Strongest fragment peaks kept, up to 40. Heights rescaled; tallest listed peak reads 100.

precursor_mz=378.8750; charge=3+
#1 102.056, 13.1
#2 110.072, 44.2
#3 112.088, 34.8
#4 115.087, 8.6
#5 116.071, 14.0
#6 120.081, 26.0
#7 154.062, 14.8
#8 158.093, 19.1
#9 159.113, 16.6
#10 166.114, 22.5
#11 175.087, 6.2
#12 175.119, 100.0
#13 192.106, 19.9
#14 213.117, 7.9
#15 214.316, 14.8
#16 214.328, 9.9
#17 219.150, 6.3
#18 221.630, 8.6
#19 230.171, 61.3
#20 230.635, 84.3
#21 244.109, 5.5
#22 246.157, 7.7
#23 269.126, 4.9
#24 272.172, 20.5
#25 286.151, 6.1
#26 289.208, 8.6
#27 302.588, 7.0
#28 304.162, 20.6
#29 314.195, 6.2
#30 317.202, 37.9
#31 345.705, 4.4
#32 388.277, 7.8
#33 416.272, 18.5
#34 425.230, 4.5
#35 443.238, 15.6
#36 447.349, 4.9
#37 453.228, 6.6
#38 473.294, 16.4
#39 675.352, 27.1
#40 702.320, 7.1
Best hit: [+229.1629]-SVGSDERR
Confidence: very strong, 99%
Modified residues: a TMT 6/10/11-plex tag on the N-terminus
Molecular formula: C42[13C]4H80N15[15N]O17
Monoisotopic mass: 1133.5992 Da
Precursor mass error: +3.5 ppm
Explained intensity: 64%
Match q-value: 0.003
Protein match: Translocon-associated protein subunit alpha (Ssr1, A0A286YCT4)
Position in protein: 286-293
Peak assignments: imm. E at 102.056, imm. R-NH3 at 112.088, y1-NH3 at 158.093, y2^2 at 166.114, y1 at 175.119, y3-H2O^2 at 221.630, cleaved tag at 230.171, y3^2 at 230.635, int. ER at 286.151, a1 at 289.208, y2-NH3 at 314.195, b1 at 317.202, a2 at 388.277, b2 at 416.272, y3-NH3 at 443.238, b3 at 473.294, b5 at 675.352, y6-NH3 at 702.320

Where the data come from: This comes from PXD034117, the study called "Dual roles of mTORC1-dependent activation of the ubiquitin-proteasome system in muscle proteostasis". The sample was taken from Mus musculus. Experimental condition: material: skeletal muscle. Enzyme used for proteolysis: trypsin. Instrument for these spectra: Q Exactive HF.